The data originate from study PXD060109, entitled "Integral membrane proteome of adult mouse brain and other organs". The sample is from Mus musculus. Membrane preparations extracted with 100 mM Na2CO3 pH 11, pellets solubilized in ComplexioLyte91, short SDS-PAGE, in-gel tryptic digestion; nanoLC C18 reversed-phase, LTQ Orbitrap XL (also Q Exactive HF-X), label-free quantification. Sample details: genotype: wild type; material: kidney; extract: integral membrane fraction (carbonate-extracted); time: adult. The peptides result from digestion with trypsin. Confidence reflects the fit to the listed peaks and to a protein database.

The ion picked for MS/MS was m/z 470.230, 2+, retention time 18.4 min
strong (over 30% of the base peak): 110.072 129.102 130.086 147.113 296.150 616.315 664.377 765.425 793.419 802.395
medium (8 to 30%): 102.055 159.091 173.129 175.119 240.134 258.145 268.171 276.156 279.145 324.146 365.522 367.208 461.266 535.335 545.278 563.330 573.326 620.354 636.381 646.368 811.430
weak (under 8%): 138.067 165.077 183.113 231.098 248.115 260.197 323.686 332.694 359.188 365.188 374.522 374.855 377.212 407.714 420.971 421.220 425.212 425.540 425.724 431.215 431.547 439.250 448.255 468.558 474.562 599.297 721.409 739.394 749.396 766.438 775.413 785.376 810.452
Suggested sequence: HWAGQGQR (99%)
Formula: C40H58N16O11
Bond coverage: 4 of 7
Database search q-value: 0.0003
Taxon: Mus musculus
Precursor neutral mass: 938.445 Da
Residues whose order the peaks leave open: G4-Q7
What each peak is:
110.072	immonium H
159.091	immonium W
175.119	y1+
296.150	a2+
324.146	b2+
545.278	y5+
616.315	y6+
802.395	y7+